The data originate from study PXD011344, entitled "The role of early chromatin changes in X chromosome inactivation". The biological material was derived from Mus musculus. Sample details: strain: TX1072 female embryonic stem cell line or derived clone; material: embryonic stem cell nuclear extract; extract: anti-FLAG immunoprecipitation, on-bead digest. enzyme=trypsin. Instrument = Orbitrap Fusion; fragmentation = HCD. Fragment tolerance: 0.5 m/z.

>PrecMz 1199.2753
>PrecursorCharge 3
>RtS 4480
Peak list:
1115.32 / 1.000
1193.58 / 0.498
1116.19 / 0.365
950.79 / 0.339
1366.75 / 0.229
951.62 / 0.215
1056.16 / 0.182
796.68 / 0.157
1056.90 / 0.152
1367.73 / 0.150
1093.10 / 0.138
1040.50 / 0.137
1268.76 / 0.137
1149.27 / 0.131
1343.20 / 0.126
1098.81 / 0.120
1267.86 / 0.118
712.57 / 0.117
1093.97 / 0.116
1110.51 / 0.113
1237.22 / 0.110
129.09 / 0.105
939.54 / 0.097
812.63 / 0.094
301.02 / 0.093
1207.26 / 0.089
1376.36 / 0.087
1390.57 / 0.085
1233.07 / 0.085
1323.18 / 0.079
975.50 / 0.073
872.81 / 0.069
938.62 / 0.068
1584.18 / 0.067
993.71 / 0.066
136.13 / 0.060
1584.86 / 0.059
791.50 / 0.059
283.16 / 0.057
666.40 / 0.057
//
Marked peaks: 796.68 [y14^2+] | 950.79 [y17^2+] | 1115.32 [y20^2+] | 1237.22 [y22^2+] | 1584.18 [y28^2+] | 301.02 [b3] | 1366.75 [b12] | 283.16 [b3-H2O] | 1193.58 [p-H2O^3+] | 1367.73 [b12 iso1]
Peptide candidates:
  NSVQPSHLFIQDPTMPPNPAPNPLTQ[+0.9840]LEEARR [60%]
  NSVQPSHLFIQDPTMPPNPAPNPLTQLEEARR picked at isotope +1 [10%]
Neutral mass: 3594.804 Da